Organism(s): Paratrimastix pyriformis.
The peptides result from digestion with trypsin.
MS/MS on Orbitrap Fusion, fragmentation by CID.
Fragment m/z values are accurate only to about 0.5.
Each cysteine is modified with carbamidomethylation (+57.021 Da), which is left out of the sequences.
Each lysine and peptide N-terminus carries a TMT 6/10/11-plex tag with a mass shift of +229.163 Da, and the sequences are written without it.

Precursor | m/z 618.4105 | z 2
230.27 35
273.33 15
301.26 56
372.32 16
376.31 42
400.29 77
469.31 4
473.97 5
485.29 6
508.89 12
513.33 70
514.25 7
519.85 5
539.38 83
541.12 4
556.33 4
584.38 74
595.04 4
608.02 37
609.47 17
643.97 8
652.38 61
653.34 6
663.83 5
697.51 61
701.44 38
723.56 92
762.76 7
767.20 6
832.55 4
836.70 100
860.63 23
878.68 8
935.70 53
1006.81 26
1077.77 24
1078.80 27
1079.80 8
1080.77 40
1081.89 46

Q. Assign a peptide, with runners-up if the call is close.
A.
- AVLALYK, probability 99%

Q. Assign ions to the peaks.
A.
y1 +K	376.31
y2 +Y	539.38
y3 +L	652.38
y4 +A	723.56
y5 +L	836.70
y6 +V	935.70
b1 +A	301.26
b2 +V	400.29
b3 +L	513.33
b4 +A	584.38
b5 +L	697.51
b6 +Y	860.63
a1	273.33
a2	372.32
a3	485.29
a6	832.55
precursor-H2O^2	609.47
b3 isotope	514.25
y3 isotope	653.34